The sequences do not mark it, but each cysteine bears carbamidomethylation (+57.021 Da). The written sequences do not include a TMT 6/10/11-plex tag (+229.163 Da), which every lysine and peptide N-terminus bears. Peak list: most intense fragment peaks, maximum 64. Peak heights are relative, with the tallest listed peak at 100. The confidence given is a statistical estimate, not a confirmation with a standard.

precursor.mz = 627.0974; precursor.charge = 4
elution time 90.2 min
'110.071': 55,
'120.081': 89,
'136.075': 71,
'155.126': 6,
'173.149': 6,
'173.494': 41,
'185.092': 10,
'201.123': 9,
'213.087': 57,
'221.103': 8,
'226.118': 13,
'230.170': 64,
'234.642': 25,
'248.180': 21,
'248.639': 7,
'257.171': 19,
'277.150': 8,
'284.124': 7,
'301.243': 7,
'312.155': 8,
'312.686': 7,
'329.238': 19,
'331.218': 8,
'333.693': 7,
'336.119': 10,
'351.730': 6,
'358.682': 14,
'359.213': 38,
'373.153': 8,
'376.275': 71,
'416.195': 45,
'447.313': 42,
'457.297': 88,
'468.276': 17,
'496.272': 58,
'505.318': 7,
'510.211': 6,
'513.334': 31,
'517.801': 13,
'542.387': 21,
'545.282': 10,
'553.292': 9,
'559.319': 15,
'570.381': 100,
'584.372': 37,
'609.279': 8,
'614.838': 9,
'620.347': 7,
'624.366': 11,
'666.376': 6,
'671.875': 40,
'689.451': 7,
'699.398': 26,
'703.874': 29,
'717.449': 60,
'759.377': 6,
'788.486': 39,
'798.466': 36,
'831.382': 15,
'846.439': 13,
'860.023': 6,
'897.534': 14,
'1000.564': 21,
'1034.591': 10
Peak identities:
570.381 → b3
120.081 → imm. F
457.297 → b2
376.275 → y1
230.170 → tag ion
717.449 → b4
213.087 → PD internal
110.071 → imm. H
447.313 → y2
671.875 → y10-CH4SO(2+)
788.486 → b5
584.372 → y3
798.466 → y5
703.874 → y10(2+)
699.398 → y4
1000.564 → b7
542.387 → a3
329.238 → b1
897.534 → y6
517.801 → y7(2+)
226.118 → PQ internal
1034.591 → y7
185.092 → PD-CO internal
609.279 → PQM(+15.99)HV internal
373.153 → PQM(+15.99) internal
312.155 → PDV internal
284.124 → APD internal
689.451 → a4
301.243 → a1
510.211 → PQM(+15.99)H internal
Peptide call: VQIFAPDVPQM(+15.99)HVVDHAK
Estimated probability: 0.99
Theoretical neutral mass: 2504.3615 Da
Precursor error: -0.4 ppm
Intensity explained: 64%
Backbone bonds with an ion: 14 of 17
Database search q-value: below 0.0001
Residues whose order the peaks leave open: P6-D7, P9-M11

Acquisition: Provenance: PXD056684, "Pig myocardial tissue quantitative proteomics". Source organism: Sus scrofa domesticus. The sample: strain: Large White; material: myocardial tissue. Protease for the digest: trypsin. Data were collected with HCD fragmentation on Orbitrap Fusion.